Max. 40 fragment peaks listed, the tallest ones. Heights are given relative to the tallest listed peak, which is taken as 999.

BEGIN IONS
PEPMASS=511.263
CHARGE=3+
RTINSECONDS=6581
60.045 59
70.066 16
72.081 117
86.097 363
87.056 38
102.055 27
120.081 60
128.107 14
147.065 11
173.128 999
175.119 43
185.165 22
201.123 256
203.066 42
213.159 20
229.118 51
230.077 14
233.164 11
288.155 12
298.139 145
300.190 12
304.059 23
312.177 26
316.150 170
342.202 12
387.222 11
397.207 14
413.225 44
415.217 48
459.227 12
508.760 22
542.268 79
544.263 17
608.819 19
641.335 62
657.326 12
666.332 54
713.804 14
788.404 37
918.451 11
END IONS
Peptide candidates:
1. SLDSLVEFVETHR (prob. 99%)
Elemental formula: C67H106N18O23
Intensity explained: 94%
Cleavages seen: 10 of 12
Protein: Protein disulfide-isomerase (CNAG_06240, J9VW50)
Taxon: Cryptococcus neoformans
Residues whose order the peaks leave open: S1-L2, S4-L5
Interpreted peaks: a1 at 60.045 | immonium V at 72.081 | immonium L/I at 86.097 | immonium E at 102.055 | immonium F at 120.081 | a2 at 173.128 | y1 at 175.119 | internal LV-CO at 185.165 | b2 at 201.123 | internal DS at 203.066 | internal LV at 213.159 | internal LD at 229.118 | a3 at 288.155 | b3-H2O at 298.139 | internal SLV at 300.190 | y2 at 312.177 | b3 at 316.150 | internal LVE at 342.202 | y3 at 413.225 | internal DSLV at 415.217 | y7 2+ at 459.227 | y8 2+ at 508.760 | y4 at 542.268 | y10 2+ at 608.819 | y5 at 641.335 | y11-H2O 2+ at 657.326 | y11 2+ at 666.332 | y6 at 788.404

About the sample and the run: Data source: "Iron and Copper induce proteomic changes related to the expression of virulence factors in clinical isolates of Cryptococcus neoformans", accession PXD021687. The sample was prepared from Cryptococcus neoformans VNI. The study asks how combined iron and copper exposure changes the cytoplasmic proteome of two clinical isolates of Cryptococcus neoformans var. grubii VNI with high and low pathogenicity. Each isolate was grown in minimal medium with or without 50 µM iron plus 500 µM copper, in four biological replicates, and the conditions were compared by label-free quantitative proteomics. Conditions of this sample: strain: clinical isolate 2807 (VNI); material: cytoplasmic protein extract of yeast cells; medium: minimal medium. Digestion of the proteins employed trypsin. Instrument of acquisition: Q Exactive HF.